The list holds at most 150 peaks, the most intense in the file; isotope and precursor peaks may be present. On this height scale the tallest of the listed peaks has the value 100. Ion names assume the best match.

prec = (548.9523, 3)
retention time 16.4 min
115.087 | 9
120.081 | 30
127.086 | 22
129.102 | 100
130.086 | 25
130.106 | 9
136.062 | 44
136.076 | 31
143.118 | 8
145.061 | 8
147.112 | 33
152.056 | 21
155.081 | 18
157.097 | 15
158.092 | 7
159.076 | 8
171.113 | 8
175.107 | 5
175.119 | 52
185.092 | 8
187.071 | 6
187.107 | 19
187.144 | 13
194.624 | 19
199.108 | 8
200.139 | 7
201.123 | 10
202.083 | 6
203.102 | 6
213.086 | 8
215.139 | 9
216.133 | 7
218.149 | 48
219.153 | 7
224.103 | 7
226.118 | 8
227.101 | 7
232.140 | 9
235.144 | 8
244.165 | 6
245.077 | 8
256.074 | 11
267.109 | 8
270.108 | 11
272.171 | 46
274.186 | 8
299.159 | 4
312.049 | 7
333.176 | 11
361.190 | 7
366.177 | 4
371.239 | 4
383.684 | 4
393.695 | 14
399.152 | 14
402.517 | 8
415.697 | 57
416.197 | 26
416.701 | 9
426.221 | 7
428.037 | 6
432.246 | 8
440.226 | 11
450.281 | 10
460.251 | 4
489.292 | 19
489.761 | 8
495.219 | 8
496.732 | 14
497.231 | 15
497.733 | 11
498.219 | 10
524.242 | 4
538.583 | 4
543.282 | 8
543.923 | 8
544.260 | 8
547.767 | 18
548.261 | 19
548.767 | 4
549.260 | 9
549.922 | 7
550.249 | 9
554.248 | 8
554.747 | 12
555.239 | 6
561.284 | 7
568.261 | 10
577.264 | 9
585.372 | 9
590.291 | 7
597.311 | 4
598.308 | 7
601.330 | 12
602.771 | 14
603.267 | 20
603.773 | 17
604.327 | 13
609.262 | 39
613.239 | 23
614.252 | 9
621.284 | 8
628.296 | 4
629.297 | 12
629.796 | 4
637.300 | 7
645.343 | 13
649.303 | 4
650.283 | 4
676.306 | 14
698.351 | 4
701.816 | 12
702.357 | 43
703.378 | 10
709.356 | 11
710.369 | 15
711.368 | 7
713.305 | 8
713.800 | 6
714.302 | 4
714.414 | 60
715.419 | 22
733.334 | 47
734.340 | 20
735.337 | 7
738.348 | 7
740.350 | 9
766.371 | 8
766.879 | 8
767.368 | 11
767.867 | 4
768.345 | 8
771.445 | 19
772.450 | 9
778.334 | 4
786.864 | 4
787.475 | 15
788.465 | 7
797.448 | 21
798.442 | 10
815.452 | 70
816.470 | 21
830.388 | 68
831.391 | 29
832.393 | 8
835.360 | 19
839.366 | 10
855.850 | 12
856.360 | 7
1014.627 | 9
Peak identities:
y1 147.11
y2 218.15
y3 333.18
y4 432.25
y5 561.28
y7 733.33
y8 830.39
y8(2+) 415.70
b2 215.14
b3 371.24
b5 585.37
b6 714.41
y1-H2O 129.10
y1-NH3 130.09
y2-H2O 200.14
y2-NH3 201.12
y12-NH3(2+) 629.30
b7-H2O 797.45
a2 187.14
int PGD 270.11
int PGDE 399.15
int PGDEV 498.22
y1-H2O+i 130.11
y2+i 219.15
y8(2+)+i 416.20
y8(2+)+2i 416.70
y12-NH3(2+)+i 629.80
b6+i 715.42
y7+i 734.34
y7+2i 735.34
y8+i 831.39
y8+2i 832.39
Peptide call: ITRLTETPGDEVDAK
Confidence: 99%
Close rivals: n/a
Chemical formula: C69H117N19O27
Monoisotopic mass: 1643.8366 Da
Error: -0.9 ppm
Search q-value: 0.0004
Protein: Xaa-pro dipeptidyl-peptidase (CCNA_02237, A0A0H3CBJ5)
Location: 141-155
Organism: Caulobacter vibrioides
Residues the ladder does not order: I1-T2, L4-T5, G9-D10

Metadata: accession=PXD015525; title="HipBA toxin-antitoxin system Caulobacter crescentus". The material is from Caulobacter vibrioides NA1000. Cells lysed by pressure disruption, TCA/acetone protein precipitation, Lys-C/trypsin digestion, SCX fractionation, Fe-IMAC phosphopeptide enrichment; nano-LC C18 reversed phase, Q Exactive data-dependent MS/MS, positive mode. Protein cleavage by trypsin. For these measurements the instrument was Q Exactive and fragmentation was done by HCD.